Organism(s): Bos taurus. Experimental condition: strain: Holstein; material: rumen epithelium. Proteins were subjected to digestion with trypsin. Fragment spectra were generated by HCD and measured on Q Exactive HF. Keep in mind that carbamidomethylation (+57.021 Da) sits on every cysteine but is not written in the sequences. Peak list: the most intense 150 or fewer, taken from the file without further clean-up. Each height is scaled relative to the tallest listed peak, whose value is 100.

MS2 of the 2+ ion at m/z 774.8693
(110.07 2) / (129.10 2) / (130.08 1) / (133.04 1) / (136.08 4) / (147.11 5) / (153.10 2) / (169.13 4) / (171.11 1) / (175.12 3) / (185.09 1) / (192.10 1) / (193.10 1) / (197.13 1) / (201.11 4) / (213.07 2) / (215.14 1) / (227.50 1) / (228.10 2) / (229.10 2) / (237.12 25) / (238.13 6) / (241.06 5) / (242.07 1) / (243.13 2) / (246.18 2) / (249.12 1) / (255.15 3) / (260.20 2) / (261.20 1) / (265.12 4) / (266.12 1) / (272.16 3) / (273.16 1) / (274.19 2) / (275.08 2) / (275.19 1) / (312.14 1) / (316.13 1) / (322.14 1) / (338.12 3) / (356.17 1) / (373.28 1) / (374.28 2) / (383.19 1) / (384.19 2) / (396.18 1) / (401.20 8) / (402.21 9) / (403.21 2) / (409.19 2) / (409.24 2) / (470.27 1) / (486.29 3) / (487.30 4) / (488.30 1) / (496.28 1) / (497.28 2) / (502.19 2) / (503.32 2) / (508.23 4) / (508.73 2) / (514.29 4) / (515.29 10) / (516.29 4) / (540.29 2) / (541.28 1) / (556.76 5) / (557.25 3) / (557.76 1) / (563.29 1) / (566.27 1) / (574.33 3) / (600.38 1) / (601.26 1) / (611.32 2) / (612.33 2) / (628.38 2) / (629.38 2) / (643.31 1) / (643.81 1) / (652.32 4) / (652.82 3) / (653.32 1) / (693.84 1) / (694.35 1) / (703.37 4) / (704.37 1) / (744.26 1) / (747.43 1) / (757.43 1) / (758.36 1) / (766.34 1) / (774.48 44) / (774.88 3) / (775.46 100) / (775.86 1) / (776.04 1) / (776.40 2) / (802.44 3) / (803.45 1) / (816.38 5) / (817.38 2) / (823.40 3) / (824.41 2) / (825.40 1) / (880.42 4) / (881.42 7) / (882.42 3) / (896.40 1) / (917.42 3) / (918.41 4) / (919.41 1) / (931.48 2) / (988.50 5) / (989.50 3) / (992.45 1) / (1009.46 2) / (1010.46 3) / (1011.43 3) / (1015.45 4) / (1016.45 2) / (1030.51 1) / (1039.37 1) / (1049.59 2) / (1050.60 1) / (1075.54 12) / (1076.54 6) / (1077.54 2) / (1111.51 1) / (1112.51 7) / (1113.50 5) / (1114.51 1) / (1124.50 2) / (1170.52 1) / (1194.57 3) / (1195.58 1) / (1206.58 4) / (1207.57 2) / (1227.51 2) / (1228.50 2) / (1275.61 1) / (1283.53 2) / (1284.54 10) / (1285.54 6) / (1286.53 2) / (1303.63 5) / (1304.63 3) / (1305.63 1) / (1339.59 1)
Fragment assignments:
y1+: 175.12
b3-H2O+: 228.10
y5+: 574.33
y12-H2O++: 643.31
y12-H2O++ iso1: 643.81
y12++: 652.32
y12++ iso1: 652.82
y12++ iso2: 653.32
y13-H2O++: 693.84
y6+: 703.37
y6+ iso1: 704.37
y7+: 802.44
y7+ iso1: 803.45
y8+: 931.48
y9+: 988.50
y9+ iso1: 989.50
y10+: 1075.54
y10+ iso1: 1076.54
y10+ iso2: 1077.54
y11+: 1206.58
y12+: 1303.63
y12+ iso1: 1304.63
y12+ iso2: 1305.63
Peptide: GSTPMSGEVEASQLR (confidence 98%)
Molecular formula: C62H105N19O25S; Explained intensity: 13%; Bond coverage: 9 of 14; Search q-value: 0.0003; Precursor neutral mass: 1547.724 Da; Stretches of unproven order: G1-T3, A11-L14